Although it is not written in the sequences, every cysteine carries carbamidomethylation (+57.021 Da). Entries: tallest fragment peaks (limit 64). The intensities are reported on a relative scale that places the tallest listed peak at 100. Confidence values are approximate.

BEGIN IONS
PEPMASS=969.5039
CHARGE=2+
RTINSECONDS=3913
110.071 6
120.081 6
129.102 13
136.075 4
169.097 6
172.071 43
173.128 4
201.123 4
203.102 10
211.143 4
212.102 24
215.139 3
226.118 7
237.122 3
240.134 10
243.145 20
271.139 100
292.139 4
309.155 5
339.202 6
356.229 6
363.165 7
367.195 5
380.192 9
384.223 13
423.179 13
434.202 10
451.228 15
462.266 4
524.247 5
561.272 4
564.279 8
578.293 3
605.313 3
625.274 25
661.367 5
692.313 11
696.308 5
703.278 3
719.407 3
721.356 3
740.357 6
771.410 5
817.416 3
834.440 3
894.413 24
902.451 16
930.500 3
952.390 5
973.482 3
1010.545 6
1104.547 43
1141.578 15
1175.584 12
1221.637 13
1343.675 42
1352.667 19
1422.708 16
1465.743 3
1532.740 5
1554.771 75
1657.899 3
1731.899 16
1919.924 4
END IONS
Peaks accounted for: {"y2 +PS": 203.102, "y6": 625.274, "y7 +A": 696.308, "y9 +PT": 894.413, "y11 +PL": 1104.547, "y12 +A": 1175.584, "y14 +PA": 1343.675, "y16 +PN": 1554.771, "b2 +GN": 172.071, "b3 +V": 271.139, "b4 +I": 384.223, "b9": 834.440, "b4-17": 367.195, "b6-17": 578.293, "b9-17": 817.416, "a3": 243.145, "a4": 356.229, "int. PA": 169.097, "int. IP": 211.143, "int. PN": 212.102, "int. APG": 226.118, "int. PAA": 240.134, "int. PGH": 292.139, "int. PNP": 309.155, "int. PNPA": 380.192, "int. PGHM": 423.179, "int. PNPAA": 451.228, "int. PTAPGH": 561.272, "H immonium": 110.071}
Plausible peptides:
1. GNVIPNPAAPLPTAPGHMPS (prob. 90%)
PTMs: none
Monoisotopic mass: 1936.9829 Da
Error: +5.3 ppm
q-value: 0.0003
Protein match: Protein transport protein Sec31A (Sec31a, Q3UPL0)
Location: 846-865
Residues whose order the peaks leave open: G1-N2, P5-N6, P7-A8, P10-L11, P12-T13, P15-M18, P19-S20

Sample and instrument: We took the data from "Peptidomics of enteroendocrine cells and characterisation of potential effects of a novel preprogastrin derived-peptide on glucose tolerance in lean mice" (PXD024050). Species: Mus musculus. The workflow contained no protease digestion step. The measurements were made on Q Exactive.